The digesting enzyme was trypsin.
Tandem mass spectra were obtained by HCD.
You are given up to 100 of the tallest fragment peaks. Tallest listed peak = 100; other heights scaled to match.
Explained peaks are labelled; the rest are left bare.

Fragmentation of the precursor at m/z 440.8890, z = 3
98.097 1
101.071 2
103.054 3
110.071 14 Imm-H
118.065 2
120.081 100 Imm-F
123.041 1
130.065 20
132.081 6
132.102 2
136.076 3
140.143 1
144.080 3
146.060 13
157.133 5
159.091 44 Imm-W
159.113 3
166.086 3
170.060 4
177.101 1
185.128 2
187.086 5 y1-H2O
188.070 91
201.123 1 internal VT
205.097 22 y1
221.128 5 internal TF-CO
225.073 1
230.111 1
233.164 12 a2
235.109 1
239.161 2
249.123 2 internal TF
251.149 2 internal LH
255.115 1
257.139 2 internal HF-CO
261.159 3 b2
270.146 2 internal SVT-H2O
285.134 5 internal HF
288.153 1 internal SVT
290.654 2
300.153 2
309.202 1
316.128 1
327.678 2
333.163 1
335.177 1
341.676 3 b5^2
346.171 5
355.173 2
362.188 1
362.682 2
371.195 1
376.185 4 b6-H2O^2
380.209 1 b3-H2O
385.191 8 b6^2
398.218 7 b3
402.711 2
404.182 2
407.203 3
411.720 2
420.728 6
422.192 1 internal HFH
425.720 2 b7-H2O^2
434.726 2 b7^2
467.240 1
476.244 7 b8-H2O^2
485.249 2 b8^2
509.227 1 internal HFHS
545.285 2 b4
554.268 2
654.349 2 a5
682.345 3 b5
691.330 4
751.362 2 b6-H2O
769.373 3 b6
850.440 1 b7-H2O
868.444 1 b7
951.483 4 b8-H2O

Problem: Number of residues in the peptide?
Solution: 10 amino acid residues.

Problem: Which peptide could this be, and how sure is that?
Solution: FLHFHSVTFW
Est. probability: 0.99
Next best: none

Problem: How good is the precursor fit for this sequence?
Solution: Error 0.0 ppm vs. calculated m/z 440.8890.